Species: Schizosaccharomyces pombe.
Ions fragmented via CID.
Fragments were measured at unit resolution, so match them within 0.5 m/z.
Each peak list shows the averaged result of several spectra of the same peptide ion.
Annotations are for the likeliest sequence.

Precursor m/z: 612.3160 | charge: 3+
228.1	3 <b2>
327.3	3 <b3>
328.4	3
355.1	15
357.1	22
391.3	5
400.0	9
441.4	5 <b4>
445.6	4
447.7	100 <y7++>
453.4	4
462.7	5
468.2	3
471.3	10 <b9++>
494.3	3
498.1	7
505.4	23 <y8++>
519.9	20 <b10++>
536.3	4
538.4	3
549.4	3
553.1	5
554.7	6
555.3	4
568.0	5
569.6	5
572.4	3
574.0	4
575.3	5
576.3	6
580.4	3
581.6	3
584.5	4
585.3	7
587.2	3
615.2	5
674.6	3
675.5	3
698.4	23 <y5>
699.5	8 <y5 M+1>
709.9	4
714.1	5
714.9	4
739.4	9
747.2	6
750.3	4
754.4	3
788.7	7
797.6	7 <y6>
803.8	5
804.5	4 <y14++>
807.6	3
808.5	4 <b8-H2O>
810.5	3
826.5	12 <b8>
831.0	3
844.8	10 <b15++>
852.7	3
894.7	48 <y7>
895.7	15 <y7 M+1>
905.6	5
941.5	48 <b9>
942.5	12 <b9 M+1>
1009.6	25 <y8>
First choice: INVNGDNVDPVYQFLK
Conf.: 0.99
Modified residues: none; Formula: C83H127N21O26; Theoretical neutral mass: 1833.9261 Da; Intensity explained: 63%; Backbone bonds with an ion: 8 of 15; Protein match: Glutathione peroxidase-like peroxiredoxin gpx1 (gpx1, O59858); Position in protein: 96-111